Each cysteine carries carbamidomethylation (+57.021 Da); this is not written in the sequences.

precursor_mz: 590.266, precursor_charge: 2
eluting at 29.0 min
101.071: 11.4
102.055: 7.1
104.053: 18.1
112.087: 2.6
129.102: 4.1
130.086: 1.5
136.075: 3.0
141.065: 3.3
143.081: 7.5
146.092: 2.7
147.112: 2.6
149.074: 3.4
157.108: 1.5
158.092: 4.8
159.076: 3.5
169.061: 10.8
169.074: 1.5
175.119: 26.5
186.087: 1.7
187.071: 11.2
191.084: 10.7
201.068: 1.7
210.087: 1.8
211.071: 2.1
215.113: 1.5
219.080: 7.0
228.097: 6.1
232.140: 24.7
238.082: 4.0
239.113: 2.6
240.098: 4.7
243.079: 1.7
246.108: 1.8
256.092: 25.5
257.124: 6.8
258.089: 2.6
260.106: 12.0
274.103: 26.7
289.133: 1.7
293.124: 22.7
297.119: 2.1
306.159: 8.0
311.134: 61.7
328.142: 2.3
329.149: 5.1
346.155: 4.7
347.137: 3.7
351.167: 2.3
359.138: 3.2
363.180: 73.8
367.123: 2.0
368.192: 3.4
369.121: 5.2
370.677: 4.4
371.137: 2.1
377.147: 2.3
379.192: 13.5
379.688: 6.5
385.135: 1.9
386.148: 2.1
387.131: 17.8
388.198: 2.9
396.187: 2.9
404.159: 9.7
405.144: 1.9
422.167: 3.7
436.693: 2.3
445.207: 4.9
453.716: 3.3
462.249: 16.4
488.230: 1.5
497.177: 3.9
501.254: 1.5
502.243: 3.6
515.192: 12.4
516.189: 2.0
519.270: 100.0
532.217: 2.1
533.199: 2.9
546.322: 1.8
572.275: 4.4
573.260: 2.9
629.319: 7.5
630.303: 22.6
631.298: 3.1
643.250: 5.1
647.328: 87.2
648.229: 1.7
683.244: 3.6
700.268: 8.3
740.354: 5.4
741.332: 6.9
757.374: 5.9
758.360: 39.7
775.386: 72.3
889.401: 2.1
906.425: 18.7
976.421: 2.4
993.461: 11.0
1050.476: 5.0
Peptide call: EGSMQQGVGMR
Match confidence: 0.99
Mods: none
Molecular formula: C45H78N16O17S2
Calculated mass: 1178.5172 Da
Matched intensity: 73%
Cleavages seen: 10 of 10
Protein: SS18 N-terminal domain-containing protein (AXG93_4118s1100, A0A176W0V8)
Taxon: Marchantia polymorpha
Neutral mass: 1178.517 Da
Residues whose order the peaks leave open: none
Explained peaks: 175.119 [y1], 306.159 [y2], 363.180 [y3], 462.249 [y4], 519.270 [y5], 647.328 [y6], 775.386 [y7], 388.198 [y7²⁺], 906.425 [y8], 453.716 [y8²⁺], 993.461 [y9], 1050.476 [y10], 187.071 [b2], 274.103 [b3], 405.144 [b4], 533.199 [b5], 157.108 [y1-H2O], 158.092 [y1-NH3], 289.133 [y2-NH3], 346.155 [y3-NH3], 502.243 [y5-NH3], 630.303 [y6-NH3], 758.360 [y7-NH3], 379.688 [y7-NH3²⁺], 889.401 [y8-NH3], 445.207 [y8-NH3²⁺], 488.230 [y9-H2O²⁺], 169.061 [b2-H2O], 256.092 [b3-H2O], 387.131 [b4-H2O], 515.192 [b5-H2O], 643.250 [b6-H2O], 700.268 [b7-H2O], 102.055 [a1], 159.076 [a2], 246.108 [a3], 377.147 [a4], 186.087 [internal-QG], 191.084 [internal-SM-CO], 201.068 [internal-SM-H2O], 219.080 [internal-SM], 257.124 [internal-QQ], 260.106 [internal-MQ], 347.137 [internal-SMQ], 404.159 [internal-GSMQ], 101.071 [imm Q], 104.053 [imm M], 112.087 [imm R-NH3]

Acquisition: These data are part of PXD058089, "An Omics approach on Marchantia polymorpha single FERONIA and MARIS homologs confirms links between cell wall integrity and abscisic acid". Organism(s): Marchantia polymorpha. Experimental condition: run type: fraction series; material: thallus with rhizoids; pooled conditions: Tak-1, Tak-2, Mpfer-1, Mpmri-1; extract: strong cation exchange fractionation; fraction: SCX fraction 5. Proteolysis: trypsin. For these measurements the instrument was Q Exactive Plus and fragmentation was done by HCD.